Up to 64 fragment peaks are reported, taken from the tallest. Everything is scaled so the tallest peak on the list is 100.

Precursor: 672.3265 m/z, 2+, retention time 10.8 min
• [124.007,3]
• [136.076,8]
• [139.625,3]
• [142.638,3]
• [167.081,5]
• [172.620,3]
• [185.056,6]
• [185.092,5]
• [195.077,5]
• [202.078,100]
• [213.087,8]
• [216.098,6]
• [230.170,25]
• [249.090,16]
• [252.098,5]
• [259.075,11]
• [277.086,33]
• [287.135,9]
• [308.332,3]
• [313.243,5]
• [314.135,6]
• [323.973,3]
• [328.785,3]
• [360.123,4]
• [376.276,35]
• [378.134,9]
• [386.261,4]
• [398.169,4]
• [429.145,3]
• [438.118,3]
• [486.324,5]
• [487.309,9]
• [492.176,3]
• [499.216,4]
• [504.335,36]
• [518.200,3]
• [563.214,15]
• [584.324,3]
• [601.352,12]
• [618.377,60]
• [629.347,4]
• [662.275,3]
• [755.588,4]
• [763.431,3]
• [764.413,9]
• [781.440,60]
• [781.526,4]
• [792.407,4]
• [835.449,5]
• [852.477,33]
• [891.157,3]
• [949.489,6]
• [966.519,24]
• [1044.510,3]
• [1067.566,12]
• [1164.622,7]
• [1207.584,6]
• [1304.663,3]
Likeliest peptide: M[Oxidation]ETNAYNQK[TMT6plex]
Estimated probability: 99%
Mods: oxidation on M1 and a TMT 6/10/11-plex tag on K9
Monoisotopic mass: 1342.6390 Da
Intensity explained: 69%
Residues the ladder does not order: M1-E2
Fragment assignments:
• [124.007,3] <unassigned>
• [136.076,8] <immonium Y>
• [139.625,3] <unassigned>
• [142.638,3] <unassigned>
• [167.081,5] <unassigned>
• [172.620,3] <unassigned>
• [185.056,6] <unassigned>
• [185.092,5] <unassigned>
• [195.077,5] <unassigned>
• [202.078,100] <unassigned>
• [213.087,8] <b2-CH4SO>
• [216.098,6] <int TN>
• [230.170,25] <whole tag>
• [249.090,16] <a2>
• [252.098,5] <unassigned>
• [259.075,11] <b2-H2O>
• [277.086,33] <b2>
• [287.135,9] <int TNA>
• [308.332,3] <unassigned>
• [313.243,5] <unassigned>
• [314.135,6] <b3-CH4SO>
• [323.973,3] <unassigned>
• [328.785,3] <unassigned>
• [360.123,4] <b3-H2O>
• [376.276,35] <y1>
• [378.134,9] <b3>
• [386.261,4] <unassigned>
• [398.169,4] <unassigned>
• [429.145,3] <unassigned>
• [438.118,3] <unassigned>
• [486.324,5] <y2-H2O>
• [487.309,9] <y2-NH3>
• [492.176,3] <b4>
• [499.216,4] <b5-CH4SO>
• [504.335,36] <y2>
• [518.200,3] <unassigned>
• [563.214,15] <b5>
• [584.324,3] <unassigned>
• [601.352,12] <y3-NH3>
• [618.377,60] <y3>
• [629.347,4] <unassigned>
• [662.275,3] <b6-CH4SO>
• [755.588,4] <unassigned>
• [763.431,3] <y4-H2O>
• [764.413,9] <y4-NH3>
• [781.440,60] <y4>
• [781.526,4] <unassigned>
• [792.407,4] <unassigned>
• [835.449,5] <y5-NH3>
• [852.477,33] <y5>
• [891.157,3] <unassigned>
• [949.489,6] <y6-NH3>
• [966.519,24] <y6>
• [1044.510,3] <unassigned>
• [1067.566,12] <y7>
• [1164.622,7] <unassigned>
• [1207.584,6] <unassigned>
• [1304.663,3] <unassigned>

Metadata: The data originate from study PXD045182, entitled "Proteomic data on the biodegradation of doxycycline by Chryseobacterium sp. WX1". The sample was taken from Chryseobacterium sp. P567. Conditions of this sample: strain: WX1; material: cells; time: 24 h; medium: doxycycline degradation medium. Digestion: trypsin. The fragmentation method was HCD, and the measurements were made on Orbitrap Exploris 480.